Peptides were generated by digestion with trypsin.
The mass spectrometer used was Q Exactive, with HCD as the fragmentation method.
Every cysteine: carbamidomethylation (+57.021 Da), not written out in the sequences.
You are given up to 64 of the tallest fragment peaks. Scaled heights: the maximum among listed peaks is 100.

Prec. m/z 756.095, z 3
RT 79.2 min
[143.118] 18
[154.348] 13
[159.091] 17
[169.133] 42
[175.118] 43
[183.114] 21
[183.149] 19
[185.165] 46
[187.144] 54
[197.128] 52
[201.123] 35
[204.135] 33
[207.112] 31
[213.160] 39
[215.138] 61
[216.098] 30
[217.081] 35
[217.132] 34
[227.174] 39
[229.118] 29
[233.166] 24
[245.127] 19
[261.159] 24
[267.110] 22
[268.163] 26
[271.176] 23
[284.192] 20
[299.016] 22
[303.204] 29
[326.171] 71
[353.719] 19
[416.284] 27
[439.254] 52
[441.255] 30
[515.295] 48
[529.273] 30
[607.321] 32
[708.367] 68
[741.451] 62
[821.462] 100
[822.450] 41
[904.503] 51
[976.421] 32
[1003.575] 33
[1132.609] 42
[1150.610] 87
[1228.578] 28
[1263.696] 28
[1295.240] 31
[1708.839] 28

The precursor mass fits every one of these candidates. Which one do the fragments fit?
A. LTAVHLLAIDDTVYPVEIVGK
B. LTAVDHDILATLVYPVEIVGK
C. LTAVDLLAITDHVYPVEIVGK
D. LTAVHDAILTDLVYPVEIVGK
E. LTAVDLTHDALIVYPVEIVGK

Answer: D (LTAVHDAILTDLVYPVEIVGK).

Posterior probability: 0.99
Peaks accounted for: 185.165 -> internal LV-CO, 187.144 -> a2, 197.128 -> b2-H2O, 201.123 -> internal DL-CO, 204.135 -> y2, 213.160 -> internal LV, 215.138 -> b2, 217.081 -> internal TD, 227.174 -> internal IL, 229.118 -> internal DL, 268.163 -> b3-H2O, 303.204 -> y3, 326.171 -> internal PVE, 416.284 -> y4, 439.254 -> internal PVEI, 708.367 -> b7, 741.451 -> y7, 821.462 -> b8, 904.503 -> y8, 1003.575 -> y9, 1132.609 -> b11-H2O, 1150.610 -> b11, 1263.696 -> b12